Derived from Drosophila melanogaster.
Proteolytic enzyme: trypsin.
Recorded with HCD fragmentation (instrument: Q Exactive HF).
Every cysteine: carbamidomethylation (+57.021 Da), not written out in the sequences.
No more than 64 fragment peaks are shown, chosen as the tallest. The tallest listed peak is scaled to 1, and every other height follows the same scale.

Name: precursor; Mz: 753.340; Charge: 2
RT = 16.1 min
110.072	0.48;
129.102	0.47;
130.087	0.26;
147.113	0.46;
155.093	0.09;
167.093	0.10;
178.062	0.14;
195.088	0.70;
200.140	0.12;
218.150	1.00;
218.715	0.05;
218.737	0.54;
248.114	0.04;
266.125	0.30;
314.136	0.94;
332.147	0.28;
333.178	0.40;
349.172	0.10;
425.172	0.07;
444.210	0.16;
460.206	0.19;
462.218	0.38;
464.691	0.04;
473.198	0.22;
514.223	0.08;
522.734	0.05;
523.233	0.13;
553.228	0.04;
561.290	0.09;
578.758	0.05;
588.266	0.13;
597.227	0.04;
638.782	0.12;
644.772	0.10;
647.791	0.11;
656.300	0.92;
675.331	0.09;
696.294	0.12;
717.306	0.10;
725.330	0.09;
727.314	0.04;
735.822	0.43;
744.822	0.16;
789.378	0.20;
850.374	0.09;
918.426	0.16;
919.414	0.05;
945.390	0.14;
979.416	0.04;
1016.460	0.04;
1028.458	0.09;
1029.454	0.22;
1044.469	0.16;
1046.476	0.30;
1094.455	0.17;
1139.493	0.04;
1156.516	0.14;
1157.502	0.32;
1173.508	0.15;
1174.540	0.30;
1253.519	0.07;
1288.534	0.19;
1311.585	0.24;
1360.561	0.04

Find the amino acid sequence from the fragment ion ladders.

The uncharged mass of the precursor at m/z 753.340 (2+) is 1504.665 Da.

Reading from the C-terminal end, the y series starts at water plus a proton (19.018):
y1 147.113: +128.095 = K
y2 218.150: +71.037 = A
y3 333.178: +115.028 = D
y4 462.218: +129.040 = E
y5 561.290: +99.072 = V
y6 675.331: +114.041 = N
y7 789.378: +114.047 = N
y8 918.426: +129.048 = E
y9 1046.476: +128.050 = Q
y10 1174.540: +128.064 = Q
y11 1311.585: +137.045 = H
From the last y ion up to MH+: 194.09 = a mass that would fit G + H, or P + P

Here is the b series, read from the N-terminus and starting from a proton (1.007):
b2 195.088: +194.081 = a mass that would fit G + H
b3 332.147: +137.059 = H
b4 460.206: +128.059 = Q
b5 588.266: +128.060 = Q
b6 717.306: +129.040 = E
b8 945.390: +228.084 = a mass that would fit M + P, or N + N
b9 1044.469: +99.079 = V
b10 1173.508: +129.039 = E
b11 1288.534: +115.026 = D
MH+ - H2O - last b ion: 199.13 = a mass that would fit A + K

So far the sequence reads [194.081]HQQENNVEDAK, with masses in place of the unread parts.

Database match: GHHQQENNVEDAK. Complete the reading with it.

194.081 Da is GH, whose residues add up to 194.080.
Total: 1504.665 Da calculated, 1504.665 Da from the precursor.

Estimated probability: 0.99
Labelled peaks:
| m/z | ion |
|---|---|
| 110.072 | imm(H) |
| 129.102 | y1-H2O |
| 130.087 | y1-NH3 |
| 147.113 | y1 |
| 167.093 | a2 |
| 195.088 | b2 |
| 200.140 | y2-H2O |
| 218.150 | y2 |
| 266.125 | internal HQ |
| 314.136 | b3-H2O |
| 332.147 | b3 |
| 333.178 | y3 |
| 444.210 | y4-H2O |
| 460.206 | b4 |
| 462.218 | y4 |
| 464.691 | b8-NH3++ |
| 473.198 | b8++ |
| 514.223 | b9-NH3++ |
| 522.734 | b9++ |
| 561.290 | y5 |
| 578.758 | y10-H2O++ |
| 588.266 | b5 |
| 644.772 | b11++ |
| 647.791 | y11-NH3++ |
| 656.300 | y11++ |
| 675.331 | y6 |
| 717.306 | b6 |
| 744.822 | parent-NH3++ |
| 789.378 | y7 |
| 918.426 | y8 |
| 945.390 | b8 |
| 1016.460 | a9 |
| 1028.458 | y9-H2O |
| 1029.454 | y9-NH3 |
| 1044.469 | b9 |
| 1046.476 | y9 |
| 1156.516 | y10-H2O |
| 1157.502 | y10-NH3 |
| 1173.508 | b10 |
| 1174.540 | y10 |
| 1288.534 | b11 |
| 1311.585 | y11 |